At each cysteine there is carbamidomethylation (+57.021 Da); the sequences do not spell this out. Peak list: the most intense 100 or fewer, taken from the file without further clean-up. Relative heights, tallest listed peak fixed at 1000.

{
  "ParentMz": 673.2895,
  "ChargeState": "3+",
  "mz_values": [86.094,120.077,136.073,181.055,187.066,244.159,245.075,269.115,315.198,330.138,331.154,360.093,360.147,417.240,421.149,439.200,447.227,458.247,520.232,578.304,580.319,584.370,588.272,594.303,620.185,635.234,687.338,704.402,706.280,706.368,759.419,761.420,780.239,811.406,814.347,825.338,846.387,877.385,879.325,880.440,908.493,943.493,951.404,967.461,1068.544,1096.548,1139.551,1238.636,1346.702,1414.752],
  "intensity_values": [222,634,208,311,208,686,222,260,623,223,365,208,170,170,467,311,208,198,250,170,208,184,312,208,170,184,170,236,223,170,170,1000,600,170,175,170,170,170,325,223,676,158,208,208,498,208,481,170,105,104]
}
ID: DEDPYCVACFGELFAPK (highly likely, 90%)
Mods: only the fixed ones
Formula: C90H128N20O29S2
Monoisotopic mass: 2016.8598 Da
Error: -6.5 ppm
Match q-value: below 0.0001
Taxon: Homo sapiens
Precursor neutral mass: 2016.847 Da
Marked peaks: [(86.094, "imm(L/I)"), (245.075, "b2"), (315.198, "y3"), (447.227, "internal-FGEL"), (704.402, "y6"), (761.420, "y7"), (780.239, "b6"), (879.325, "b7"), (908.493, "y8"), (1139.551, "y10"), (1238.636, "y11")]

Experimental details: This one is from Homo sapiens. Proteins were cut into peptides with trypsin. The experiment used TripleTOF 5600 as its mass spectrometer.